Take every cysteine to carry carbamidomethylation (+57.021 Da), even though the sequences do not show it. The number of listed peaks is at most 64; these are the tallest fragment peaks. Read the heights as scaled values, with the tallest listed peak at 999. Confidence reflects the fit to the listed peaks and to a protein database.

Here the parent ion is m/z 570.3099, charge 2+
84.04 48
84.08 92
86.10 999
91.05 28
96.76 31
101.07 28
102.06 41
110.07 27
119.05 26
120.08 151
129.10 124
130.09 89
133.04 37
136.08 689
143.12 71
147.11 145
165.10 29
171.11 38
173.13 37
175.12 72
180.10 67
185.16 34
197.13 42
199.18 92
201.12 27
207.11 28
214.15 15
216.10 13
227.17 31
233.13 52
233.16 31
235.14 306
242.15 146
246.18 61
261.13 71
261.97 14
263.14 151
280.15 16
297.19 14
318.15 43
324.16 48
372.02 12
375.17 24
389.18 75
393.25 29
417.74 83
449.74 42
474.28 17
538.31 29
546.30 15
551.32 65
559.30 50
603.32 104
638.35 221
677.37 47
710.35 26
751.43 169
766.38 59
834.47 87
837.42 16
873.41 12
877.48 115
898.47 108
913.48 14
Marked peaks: {"147.11": "y1 +K", "246.18": "y2 +V", "393.25": "y3 +F", "551.32": "y5 +GT", "638.35": "y6 +S", "751.43": "y7 +L", "898.47": "y8 +M(+15.99)", "449.74": "y8^2+", "242.15": "b3 +AGI", "389.18": "b4 +M(+15.99)", "129.10": "y1-H2O", "130.09": "y1-NH3", "834.47": "y8-CH4SO", "417.74": "y8-CH4SO^2+", "101.07": "a2", "214.15": "a3", "538.31": "p-CH4SO^2+", "143.12": "internal GI-CO", "171.11": "internal GI", "173.13": "internal LS-CO", "201.12": "internal LS", "233.13": "internal IM(+15.99)-CO", "261.13": "internal IM(+15.99)", "318.15": "internal GIM(+15.99)", "84.08": "imm K-NH3", "86.10": "imm L/I", "120.08": "imm F"}
Proposed sequence: AGIM(+15.99)LSGTFVK
Confidence: 0.99
Close rivals: none in contention
Precursor mass error: -0.3 ppm; Explained intensity: 56%; Bond coverage: 7 of 10; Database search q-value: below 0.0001; Precursor neutral mass: 1138.605 Da

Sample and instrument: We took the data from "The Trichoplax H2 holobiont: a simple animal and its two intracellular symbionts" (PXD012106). Organism: Trichoplax sp. H2. Sample details: material: whole animals. The protease here was trypsin. Measured on Q Exactive (HCD).